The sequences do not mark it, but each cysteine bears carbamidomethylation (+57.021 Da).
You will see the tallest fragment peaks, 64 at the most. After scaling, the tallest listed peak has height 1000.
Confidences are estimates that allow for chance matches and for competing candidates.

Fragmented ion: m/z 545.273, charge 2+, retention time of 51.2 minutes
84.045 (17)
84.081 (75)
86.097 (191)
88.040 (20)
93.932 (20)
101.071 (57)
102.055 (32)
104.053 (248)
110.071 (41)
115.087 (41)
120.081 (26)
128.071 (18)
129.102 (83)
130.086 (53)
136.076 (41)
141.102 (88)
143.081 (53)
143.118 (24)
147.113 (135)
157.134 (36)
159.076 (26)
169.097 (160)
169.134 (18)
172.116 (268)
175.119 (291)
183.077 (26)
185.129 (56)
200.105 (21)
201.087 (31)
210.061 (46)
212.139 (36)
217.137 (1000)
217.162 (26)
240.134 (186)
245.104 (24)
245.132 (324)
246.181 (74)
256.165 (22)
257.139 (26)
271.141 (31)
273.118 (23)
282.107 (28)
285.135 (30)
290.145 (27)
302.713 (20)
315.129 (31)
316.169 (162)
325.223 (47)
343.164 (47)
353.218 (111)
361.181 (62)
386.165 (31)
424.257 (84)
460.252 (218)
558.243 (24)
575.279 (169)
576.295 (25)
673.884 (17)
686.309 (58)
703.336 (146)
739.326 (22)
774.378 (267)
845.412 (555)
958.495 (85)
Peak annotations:
84.045 Imm-Q-NH3
86.097 Imm-L/I
88.040 Imm-D
101.071 Imm-Q
104.053 Imm-M
115.087 int(AA-CO)
143.081 int(AA)
157.134 int(LA-CO)
175.119 y1
185.129 int(LA)
200.105 int(AQ)
217.137 a2
245.132 b2
256.165 int(LAA)
271.141 int(AAQ)
273.118 y2-NH3
290.145 y2
315.129 int(AQD)
316.169 b3
343.164 y6-H2O²⁺
361.181 y3
386.165 int(AAQD)
460.252 y4
575.279 y5
686.309 y6-NH3
703.336 y6
774.378 y7
845.412 y8
958.495 y9
Peptide: MLAAQDVADR
Chance of being right: 0.99
PTMs: none | Formula: C44H76N14O16S | Theoretical neutral mass: 1088.5284 Da | Share of listed intensity explained: 68% | Bonds covered: 9 of 9 | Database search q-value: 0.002 | Protein match: Small ribosomal subunit protein uS11 (rps-14, P48150) | Residues: 76-85 | Termini: one end was not made by the enzyme

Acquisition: Organisms in this study: Caenorhabditis elegans and Homo sapiens. The sample was digested using trypsin. Note that the data were acquired on Q Exactive HF with HCD fragmentation.